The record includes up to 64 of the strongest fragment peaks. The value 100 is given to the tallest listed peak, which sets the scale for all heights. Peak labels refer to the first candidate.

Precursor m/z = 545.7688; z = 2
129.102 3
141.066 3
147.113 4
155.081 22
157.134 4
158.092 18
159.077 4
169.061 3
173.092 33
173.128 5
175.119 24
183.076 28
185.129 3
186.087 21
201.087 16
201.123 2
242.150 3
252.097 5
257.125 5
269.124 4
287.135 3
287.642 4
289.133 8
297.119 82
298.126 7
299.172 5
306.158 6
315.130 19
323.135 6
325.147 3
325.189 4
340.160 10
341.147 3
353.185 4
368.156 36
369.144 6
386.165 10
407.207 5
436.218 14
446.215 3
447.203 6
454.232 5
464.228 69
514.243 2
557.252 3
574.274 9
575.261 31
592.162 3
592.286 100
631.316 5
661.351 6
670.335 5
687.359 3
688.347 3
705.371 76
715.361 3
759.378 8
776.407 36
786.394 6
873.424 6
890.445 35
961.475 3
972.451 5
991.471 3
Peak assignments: 592.286 [y5], 297.119 [b3-18], 705.371 [y6], 464.228 [y4], 776.407 [y7], 368.156 [b4-18], 890.445 [y8], 173.092 [a2], 575.261 [y5-17], 183.076 [b2-18], 175.119 [y1], 186.087 [int. AN], 315.130 [b3], 158.092 [y1-17], 201.087 [b2], 386.165 [b4], 574.274 [y5-18], 759.378 [y7-17], 289.133 [y2-17], 369.144 [b4-17], 306.158 [y2], 447.203 [y4-17], 873.424 [y8-17], 407.207 [y3], 257.125 [int. ANA], 299.172 [int. NAL], 287.642 [y5-18(2+)], 159.077 [int. GT], 157.134 [int. AL-28], 353.185 [y6(2+)], 185.129 [int. AL], 688.347 [y6-17], 141.066 [int. GT-18], 242.150 [int. LQ], 446.215 [y4-18], 287.135 [a3], 687.359 [y6-18]
Hits:
* EANALQGTMR (confident)
PTMs: none; Molecular formula: C43H75N15O16S; Calculated monoisotopic mass: 1089.5237 Da; Backbone bonds with an ion: 8 of 9; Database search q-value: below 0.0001; Protein: Large ribosomal subunit protein uL6 (rplF, Q1LI52); Position in protein: 60-69; Species: Cupriavidus metallidurans; Observed mass: 1089.523 Da; Order not fixed by the main ion series: E1-A2

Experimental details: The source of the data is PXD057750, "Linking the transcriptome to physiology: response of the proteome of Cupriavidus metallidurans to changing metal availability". The sample was prepared from Cupriavidus metallidurans CH34. Recorded for this sample: medium: Tris-buffered mineral salt medium with sodium gluconate. The protease here was trypsin. Setup: Orbitrap Exploris 480, HCD.